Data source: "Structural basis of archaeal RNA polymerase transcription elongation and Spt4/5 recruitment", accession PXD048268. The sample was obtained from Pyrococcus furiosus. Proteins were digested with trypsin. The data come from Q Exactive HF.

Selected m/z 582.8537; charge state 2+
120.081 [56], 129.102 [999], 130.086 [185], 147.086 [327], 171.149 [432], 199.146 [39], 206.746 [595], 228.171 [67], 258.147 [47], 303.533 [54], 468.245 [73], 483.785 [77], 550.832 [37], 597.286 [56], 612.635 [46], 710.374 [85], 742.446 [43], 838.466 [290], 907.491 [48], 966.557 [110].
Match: VVKKLESSFK, firm
Modified residues: none
Formula: C54H93N13O15
Precursor error: +1.2 ppm
Share of listed intensity explained: 66%
Bond coverage: 5 of 9
Measured neutral mass: 1163.693 Da
Order not shown by the fragments: S7-K10
Fragment matches: imm. F at 120.081; y1-H2O at 129.102; y1-NH3 at 130.086; a2 at 171.149; b2 at 199.146; y4 at 468.245; y8(2+) at 483.785; y5 at 597.286; y6 at 710.374; y7 at 838.466; y8 at 966.557